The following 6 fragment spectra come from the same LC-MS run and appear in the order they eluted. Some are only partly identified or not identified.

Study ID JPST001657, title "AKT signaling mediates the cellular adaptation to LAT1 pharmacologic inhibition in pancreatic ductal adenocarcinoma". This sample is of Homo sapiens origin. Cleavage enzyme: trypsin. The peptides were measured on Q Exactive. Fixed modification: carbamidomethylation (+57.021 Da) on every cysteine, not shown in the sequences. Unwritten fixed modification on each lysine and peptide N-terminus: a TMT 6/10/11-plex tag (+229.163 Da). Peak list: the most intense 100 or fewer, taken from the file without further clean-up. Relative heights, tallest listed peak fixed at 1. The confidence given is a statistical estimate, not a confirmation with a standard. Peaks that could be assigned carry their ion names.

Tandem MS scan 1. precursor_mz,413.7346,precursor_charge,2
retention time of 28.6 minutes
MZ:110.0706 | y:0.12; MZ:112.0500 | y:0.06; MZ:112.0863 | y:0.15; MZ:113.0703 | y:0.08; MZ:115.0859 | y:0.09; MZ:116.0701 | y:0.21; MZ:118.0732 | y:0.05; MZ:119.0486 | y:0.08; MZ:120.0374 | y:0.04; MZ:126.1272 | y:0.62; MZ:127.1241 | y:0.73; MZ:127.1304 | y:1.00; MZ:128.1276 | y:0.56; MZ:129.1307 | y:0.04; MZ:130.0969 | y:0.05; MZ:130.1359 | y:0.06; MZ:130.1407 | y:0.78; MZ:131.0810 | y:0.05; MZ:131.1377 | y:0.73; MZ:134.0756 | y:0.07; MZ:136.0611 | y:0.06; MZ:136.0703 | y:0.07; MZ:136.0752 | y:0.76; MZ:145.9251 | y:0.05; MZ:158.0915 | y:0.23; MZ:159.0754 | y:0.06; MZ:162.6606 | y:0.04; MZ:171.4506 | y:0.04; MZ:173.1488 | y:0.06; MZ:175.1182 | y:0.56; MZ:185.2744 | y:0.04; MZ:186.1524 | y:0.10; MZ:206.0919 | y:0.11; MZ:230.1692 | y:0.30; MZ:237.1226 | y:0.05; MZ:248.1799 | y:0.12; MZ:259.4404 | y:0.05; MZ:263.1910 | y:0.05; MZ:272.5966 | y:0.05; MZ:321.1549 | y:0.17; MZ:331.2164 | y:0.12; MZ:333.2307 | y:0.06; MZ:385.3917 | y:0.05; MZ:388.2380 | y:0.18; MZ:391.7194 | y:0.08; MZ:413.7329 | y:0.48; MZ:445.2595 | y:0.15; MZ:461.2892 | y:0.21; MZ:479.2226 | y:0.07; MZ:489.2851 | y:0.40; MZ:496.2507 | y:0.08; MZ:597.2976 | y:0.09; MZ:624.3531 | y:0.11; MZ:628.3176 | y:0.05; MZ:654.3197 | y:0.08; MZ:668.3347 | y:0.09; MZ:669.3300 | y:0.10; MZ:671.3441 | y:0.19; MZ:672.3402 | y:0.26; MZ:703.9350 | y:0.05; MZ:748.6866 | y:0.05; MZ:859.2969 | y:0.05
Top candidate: no peptide assigned

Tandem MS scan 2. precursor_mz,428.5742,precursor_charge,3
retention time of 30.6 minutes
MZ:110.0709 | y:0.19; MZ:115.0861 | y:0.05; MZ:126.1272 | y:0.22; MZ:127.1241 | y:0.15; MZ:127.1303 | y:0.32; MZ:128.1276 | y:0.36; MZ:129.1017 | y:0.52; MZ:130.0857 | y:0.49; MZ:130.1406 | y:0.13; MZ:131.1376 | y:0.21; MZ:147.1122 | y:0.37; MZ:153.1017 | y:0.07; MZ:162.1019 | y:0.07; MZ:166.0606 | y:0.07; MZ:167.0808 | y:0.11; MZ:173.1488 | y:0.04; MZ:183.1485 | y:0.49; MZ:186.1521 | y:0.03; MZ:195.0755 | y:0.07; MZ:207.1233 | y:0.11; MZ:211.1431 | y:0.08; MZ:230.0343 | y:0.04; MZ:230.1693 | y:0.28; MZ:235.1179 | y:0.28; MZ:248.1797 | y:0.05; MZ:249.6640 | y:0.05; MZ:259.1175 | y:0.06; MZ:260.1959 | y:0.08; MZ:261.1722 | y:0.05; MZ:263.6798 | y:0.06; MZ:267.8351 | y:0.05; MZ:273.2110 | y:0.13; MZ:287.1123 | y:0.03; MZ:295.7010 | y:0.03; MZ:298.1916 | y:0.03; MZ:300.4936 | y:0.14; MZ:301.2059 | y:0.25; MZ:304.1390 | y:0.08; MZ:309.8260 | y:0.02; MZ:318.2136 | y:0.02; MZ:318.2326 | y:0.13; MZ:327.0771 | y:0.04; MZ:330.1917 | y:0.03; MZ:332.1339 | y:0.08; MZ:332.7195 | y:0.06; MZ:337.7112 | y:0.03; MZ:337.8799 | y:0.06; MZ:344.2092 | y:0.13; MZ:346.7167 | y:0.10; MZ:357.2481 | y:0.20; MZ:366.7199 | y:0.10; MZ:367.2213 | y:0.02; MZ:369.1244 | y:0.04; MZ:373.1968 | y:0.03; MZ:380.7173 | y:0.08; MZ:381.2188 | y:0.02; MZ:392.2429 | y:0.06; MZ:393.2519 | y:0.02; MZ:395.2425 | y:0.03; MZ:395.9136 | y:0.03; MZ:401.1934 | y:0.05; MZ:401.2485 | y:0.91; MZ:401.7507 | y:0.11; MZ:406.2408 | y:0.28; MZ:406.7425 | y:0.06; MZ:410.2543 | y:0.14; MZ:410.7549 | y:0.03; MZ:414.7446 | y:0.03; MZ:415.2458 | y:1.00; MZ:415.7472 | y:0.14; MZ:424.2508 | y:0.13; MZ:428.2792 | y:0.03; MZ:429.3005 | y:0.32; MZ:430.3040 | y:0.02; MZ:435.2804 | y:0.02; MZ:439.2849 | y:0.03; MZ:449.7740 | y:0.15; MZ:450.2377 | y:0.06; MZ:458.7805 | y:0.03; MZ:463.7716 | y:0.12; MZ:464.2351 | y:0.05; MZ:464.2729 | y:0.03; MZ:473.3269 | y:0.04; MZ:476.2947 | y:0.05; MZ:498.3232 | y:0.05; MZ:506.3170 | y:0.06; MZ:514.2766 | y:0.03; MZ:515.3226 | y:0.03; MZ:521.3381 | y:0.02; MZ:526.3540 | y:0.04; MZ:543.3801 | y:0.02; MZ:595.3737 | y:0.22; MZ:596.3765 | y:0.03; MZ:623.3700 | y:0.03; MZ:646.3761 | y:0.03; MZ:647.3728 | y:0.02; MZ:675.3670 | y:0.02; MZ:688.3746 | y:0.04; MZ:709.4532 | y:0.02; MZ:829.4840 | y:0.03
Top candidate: unknown

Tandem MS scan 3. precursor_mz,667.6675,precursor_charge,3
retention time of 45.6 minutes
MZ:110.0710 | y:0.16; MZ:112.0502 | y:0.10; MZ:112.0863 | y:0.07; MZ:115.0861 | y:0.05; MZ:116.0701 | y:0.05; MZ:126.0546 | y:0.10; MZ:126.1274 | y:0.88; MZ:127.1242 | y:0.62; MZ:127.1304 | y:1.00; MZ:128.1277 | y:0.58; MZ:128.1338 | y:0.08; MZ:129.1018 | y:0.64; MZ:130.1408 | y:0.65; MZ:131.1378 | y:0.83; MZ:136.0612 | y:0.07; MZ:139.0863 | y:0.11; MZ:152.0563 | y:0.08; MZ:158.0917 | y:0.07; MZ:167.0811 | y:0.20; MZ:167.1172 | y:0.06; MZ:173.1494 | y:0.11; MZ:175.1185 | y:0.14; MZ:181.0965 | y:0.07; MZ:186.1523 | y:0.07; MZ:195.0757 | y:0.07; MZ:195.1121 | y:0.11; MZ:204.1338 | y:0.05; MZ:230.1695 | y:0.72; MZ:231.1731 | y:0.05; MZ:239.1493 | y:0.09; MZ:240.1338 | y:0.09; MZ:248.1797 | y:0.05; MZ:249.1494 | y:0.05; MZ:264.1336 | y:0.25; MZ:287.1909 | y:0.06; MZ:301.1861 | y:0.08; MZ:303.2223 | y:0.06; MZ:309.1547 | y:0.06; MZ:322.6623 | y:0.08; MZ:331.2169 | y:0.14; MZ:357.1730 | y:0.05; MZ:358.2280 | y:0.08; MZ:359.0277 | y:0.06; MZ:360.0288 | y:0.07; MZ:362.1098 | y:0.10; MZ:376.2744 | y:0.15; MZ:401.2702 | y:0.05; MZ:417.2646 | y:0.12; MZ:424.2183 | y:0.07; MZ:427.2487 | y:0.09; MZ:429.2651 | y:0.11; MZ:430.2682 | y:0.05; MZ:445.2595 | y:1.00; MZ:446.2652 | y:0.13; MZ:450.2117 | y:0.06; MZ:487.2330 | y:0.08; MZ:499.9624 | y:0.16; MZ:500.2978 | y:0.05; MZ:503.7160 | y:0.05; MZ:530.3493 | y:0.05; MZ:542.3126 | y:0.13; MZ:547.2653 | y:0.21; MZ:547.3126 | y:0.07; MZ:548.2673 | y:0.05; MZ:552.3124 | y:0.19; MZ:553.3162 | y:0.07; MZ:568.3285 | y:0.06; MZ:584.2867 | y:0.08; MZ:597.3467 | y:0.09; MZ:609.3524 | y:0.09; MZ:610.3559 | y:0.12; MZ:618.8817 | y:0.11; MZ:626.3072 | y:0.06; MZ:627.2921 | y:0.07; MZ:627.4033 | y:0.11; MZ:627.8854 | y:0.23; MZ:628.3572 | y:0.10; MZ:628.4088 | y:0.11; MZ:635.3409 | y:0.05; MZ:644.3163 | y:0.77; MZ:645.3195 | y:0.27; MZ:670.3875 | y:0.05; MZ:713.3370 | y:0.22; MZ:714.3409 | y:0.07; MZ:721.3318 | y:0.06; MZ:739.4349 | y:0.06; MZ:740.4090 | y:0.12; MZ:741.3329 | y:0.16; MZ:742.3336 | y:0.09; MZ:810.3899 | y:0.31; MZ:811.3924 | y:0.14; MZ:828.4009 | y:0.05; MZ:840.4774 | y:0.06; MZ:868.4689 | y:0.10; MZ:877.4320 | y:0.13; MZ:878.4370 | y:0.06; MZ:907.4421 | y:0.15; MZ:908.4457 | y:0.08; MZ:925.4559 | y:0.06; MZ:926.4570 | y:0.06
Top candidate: unassigned

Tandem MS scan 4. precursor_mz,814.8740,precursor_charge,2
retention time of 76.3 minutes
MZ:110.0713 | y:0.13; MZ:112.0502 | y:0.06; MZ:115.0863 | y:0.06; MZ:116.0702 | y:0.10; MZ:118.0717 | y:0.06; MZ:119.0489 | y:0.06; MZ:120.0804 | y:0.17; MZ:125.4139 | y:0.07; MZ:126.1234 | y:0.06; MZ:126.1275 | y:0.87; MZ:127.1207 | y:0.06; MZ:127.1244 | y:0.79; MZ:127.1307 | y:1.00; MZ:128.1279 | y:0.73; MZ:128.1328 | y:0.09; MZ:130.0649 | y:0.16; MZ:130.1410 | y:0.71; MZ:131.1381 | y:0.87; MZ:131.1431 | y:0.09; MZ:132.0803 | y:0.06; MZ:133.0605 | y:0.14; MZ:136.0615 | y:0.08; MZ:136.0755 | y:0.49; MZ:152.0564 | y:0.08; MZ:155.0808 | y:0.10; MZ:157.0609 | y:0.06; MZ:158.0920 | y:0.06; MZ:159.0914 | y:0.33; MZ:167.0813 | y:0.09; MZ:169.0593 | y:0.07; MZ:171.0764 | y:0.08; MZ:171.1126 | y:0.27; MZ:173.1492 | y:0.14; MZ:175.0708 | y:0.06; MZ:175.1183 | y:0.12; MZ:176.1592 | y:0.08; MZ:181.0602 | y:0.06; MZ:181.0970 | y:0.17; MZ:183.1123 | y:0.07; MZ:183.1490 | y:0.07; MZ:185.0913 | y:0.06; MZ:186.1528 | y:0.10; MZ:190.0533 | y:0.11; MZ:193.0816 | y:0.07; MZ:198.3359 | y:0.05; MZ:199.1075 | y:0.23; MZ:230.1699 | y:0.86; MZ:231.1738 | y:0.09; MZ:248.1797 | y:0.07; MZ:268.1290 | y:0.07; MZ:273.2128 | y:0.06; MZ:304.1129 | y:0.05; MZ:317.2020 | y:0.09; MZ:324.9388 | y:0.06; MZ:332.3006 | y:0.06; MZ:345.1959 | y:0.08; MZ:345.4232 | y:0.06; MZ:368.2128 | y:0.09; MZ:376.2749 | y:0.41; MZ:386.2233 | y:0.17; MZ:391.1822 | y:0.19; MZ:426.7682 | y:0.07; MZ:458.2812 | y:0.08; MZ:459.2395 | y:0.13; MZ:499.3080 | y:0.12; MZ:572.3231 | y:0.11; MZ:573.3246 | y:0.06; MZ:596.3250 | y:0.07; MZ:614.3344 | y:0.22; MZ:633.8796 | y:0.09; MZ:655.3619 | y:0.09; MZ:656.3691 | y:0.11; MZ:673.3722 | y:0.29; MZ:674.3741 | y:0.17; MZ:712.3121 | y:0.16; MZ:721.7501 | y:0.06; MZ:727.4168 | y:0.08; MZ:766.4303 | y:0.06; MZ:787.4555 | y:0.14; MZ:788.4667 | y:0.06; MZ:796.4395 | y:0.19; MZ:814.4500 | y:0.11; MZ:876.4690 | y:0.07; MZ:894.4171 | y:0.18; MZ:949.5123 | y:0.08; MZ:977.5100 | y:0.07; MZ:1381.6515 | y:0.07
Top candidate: unknown

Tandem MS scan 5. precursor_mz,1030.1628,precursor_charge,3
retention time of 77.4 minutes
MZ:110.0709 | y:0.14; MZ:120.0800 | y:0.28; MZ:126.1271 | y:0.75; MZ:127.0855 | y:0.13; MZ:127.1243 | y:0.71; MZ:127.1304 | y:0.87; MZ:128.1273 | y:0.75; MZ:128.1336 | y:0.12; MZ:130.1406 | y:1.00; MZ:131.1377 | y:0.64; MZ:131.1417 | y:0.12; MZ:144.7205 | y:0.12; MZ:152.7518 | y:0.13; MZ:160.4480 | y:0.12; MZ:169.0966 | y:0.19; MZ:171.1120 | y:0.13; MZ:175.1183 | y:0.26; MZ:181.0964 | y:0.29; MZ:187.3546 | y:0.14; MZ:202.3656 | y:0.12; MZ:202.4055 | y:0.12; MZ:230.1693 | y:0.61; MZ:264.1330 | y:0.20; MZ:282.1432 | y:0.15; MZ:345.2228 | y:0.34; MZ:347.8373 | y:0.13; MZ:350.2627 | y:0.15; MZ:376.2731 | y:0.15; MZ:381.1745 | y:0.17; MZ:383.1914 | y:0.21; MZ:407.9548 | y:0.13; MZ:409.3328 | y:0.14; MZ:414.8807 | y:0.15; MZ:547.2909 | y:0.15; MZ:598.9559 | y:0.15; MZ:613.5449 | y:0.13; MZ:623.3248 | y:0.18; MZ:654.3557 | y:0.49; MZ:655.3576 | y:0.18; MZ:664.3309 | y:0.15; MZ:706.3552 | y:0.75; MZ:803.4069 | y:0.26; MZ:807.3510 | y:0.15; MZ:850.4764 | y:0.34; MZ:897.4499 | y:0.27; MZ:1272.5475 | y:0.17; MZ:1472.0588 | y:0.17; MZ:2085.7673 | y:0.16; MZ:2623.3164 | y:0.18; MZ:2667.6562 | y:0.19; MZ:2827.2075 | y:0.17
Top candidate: no peptide assigned

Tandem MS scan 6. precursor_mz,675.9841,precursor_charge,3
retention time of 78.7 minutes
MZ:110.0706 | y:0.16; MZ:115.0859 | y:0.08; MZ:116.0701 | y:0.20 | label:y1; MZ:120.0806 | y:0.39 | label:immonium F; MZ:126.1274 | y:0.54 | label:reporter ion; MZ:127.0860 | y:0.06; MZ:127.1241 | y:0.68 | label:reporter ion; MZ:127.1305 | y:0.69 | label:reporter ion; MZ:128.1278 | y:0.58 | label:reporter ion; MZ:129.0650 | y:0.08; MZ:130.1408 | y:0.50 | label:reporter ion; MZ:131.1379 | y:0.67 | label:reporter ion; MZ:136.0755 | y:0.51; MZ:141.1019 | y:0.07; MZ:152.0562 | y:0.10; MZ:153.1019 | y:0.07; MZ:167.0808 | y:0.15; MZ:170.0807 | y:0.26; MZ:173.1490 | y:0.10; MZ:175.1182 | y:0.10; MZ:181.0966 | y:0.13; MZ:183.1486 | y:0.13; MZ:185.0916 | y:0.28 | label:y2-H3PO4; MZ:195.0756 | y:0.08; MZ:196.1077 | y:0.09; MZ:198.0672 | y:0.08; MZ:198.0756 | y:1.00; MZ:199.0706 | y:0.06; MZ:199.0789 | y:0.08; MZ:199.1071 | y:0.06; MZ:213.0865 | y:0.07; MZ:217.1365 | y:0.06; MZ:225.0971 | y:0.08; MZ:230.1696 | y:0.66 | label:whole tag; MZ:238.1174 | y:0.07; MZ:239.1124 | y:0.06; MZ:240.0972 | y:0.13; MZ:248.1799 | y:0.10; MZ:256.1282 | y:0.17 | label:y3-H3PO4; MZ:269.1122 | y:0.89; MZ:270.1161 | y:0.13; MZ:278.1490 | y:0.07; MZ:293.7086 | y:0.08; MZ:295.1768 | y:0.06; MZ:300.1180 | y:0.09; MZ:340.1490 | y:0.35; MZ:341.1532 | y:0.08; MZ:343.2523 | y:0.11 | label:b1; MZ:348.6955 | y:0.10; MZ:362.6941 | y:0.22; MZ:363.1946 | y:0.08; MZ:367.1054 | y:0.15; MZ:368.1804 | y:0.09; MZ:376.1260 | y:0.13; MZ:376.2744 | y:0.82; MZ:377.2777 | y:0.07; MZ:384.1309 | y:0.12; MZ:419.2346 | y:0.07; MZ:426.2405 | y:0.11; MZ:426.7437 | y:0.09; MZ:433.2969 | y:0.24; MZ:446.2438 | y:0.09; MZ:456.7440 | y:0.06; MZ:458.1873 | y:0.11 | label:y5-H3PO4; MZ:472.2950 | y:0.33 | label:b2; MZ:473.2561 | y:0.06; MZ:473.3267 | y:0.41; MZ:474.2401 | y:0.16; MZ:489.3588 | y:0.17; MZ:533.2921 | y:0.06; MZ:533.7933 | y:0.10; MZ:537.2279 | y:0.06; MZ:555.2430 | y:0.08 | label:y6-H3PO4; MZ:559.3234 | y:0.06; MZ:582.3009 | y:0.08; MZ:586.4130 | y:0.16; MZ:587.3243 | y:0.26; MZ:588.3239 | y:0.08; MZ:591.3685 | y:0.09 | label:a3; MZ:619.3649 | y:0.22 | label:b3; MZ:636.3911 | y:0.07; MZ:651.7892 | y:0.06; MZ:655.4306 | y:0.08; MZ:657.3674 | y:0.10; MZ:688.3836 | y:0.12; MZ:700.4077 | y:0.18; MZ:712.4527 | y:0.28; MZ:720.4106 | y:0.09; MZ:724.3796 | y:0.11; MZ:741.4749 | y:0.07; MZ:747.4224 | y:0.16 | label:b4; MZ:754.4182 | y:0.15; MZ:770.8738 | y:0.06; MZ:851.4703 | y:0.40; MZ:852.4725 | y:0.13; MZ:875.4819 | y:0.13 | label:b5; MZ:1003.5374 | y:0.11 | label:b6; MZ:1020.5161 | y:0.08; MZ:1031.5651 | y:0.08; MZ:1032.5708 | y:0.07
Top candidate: LEFQQQLGEAPSDAS[Phospho]P, 85%; LEFQQQLGEAPS[Phospho]DASP, 5%
Share of listed intensity explained: 36%
Protein: Bublin coiled-coil protein (BBLN, Q9BUW7)
Residues the ladder does not order: L7-S15